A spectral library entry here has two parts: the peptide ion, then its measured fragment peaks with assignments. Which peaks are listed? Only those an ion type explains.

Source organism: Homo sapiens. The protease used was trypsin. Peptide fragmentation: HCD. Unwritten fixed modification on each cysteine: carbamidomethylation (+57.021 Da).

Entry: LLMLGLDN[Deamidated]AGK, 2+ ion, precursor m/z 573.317
101.071|13 (internal-AG-CO)
104.053|21 (immonium M)
129.066|6 (internal-AG)
129.102|47 (y1-H2O)
130.086|23 (y1-NH3)
143.118|5 (internal-LG-CO)
147.113|32 (y1)
171.113|7 (internal-LG)
186.124|12 (y2-H2O)
187.072|4 (internal-N[Deamidated]A)
187.109|5 (y2-NH3)
199.180|100 (a2)
201.123|26 (internal-LD-CO)
204.134|20 (y2)
217.137|30 (internal-LM-CO)
227.175|94 (b2)
229.117|4 (internal-LD)
245.131|13 (internal-LM)
258.145|4 (y3-NH3)
275.171|44 (y3)
302.151|5 (internal-MLG)
358.215|21 (b3)
390.198|31 (y4)
505.223|17 (y5)
675.328|56 (y7)
788.414|35 (y8)
919.453|34 (y9)
Posterior probability: 99%

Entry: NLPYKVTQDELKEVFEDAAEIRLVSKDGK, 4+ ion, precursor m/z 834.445
233.128|69 (internal-PY-CO)
242.186|14 (internal-LK)
261.123|49 (internal-PY)
292.164|21 (internal-YK)
319.161|37 (y3)
325.186|22 (b3)
389.217|53 (internal-PYK)
447.254|9 (y4)
470.275|9 (internal-AEIR)
488.286|40 (internal-PYKV)
508.316|23 (y9^2)
534.288|23 (y5)
643.874|45 (y12^2)
678.699|19 (y18^3)
701.388|23 (y13^2)
715.416|10 (b6)
765.909|29 (y14^2)
777.664|62 (y27^4)
777.912|100 (y27^4 iso1)
778.160|84 (y27^4 iso2)
779.904|12 (b13^2)
805.926|8 (y28^4)
806.178|8 (y28^4 iso1)
806.422|11 (y28^4 iso2)
830.437|27 (y15-H2O^2)
839.442|73 (y15^2)
874.118|33 (y23^3)
880.472|13 (y16-NH3^2)
888.975|48 (y16^2)
902.542|10 (y8)
907.141|36 (y24^3)
944.494|42 (y17-H2O^2)
949.848|38 (y25^3)
950.175|77 (y25^3 iso1)
953.497|75 (y17^2)
963.500|9 (b25^3)
1004.199|25 (y26^3)
1008.525|12 (y18-H2O^2)
1015.628|11 (y9)
1017.547|33 (y18^2)
1036.549|67 (y27^3)
1074.084|11 (y19^2)
1138.595|9 (y20^2)
1144.660|13 (y10)
1188.596|11 (b10)
1196.125|13 (y21^2)
1215.708|15 (y11)
1251.637|9 (y22-NH3^2)
1286.730|17 (y12)
1301.675|16 (b11)
1310.681|34 (y23^2)
1351.700|8 (b23^2)
1360.206|17 (y24^2)
1401.769|9 (y13)
1530.807|15 (y14)
1677.898|13 (y15)
Posterior probability: 99%